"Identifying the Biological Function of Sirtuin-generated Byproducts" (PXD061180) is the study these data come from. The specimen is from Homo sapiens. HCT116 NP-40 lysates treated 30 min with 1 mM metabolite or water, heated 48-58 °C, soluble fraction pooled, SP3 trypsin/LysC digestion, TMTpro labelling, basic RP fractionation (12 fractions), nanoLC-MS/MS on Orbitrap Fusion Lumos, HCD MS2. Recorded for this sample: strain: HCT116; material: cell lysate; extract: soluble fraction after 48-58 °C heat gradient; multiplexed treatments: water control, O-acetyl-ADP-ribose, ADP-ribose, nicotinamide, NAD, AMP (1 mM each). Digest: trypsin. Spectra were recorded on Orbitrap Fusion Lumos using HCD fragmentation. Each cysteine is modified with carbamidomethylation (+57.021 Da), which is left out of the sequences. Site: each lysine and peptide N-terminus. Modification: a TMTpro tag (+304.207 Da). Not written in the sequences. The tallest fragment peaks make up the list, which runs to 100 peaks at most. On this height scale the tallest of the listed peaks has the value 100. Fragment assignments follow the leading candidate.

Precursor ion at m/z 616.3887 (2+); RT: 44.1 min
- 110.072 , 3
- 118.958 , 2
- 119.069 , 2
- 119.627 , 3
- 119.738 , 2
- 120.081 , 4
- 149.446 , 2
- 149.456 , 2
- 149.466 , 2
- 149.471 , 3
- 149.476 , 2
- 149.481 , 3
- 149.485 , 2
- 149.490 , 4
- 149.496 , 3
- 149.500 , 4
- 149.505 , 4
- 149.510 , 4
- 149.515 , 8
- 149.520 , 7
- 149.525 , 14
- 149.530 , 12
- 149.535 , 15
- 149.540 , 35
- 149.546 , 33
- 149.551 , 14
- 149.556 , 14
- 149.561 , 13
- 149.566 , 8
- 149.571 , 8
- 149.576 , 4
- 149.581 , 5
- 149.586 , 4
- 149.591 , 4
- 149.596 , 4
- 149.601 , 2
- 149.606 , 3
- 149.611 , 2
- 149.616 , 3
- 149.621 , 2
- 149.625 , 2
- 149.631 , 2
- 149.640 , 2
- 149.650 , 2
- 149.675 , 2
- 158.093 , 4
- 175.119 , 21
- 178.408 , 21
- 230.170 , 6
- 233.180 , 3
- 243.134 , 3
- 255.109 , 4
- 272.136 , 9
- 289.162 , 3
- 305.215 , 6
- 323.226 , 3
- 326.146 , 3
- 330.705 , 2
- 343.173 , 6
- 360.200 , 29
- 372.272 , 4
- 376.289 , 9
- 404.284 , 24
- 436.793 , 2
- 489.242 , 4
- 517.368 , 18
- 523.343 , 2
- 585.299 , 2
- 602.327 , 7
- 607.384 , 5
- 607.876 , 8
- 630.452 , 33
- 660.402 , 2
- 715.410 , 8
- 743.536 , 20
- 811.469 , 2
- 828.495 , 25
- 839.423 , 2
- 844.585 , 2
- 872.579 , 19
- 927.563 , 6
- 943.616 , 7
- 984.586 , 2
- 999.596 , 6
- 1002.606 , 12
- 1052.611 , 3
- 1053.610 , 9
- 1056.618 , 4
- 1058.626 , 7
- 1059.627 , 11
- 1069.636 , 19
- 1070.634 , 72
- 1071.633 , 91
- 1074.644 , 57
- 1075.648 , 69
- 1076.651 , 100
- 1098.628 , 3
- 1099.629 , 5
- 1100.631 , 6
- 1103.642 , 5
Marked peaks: y1 = 175.119, y2 = 289.162, y3 = 360.200, y4 = 489.242, y5 = 602.327, y6 = 715.410, y7 = 828.495, b1 = 404.284, b2 = 517.368, b3 = 630.452, b4 = 743.536, b5 = 872.579, b6 = 943.616, y1-NH3 = 158.093, y2-NH3 = 272.136, y3-NH3 = 343.173, y5-NH3 = 585.299, y7-NH3 = 811.469, a1 = 376.289, a5 = 844.585, precursor-H2O++ = 607.384, precursor-NH3++ = 607.876, intact tag = 305.215
Candidates:
1) VLLLEANR 0.99
Precursor mass error: +0.6 ppm | Bonds covered: 7 of 7 | Neutral mass: 1230.763 Da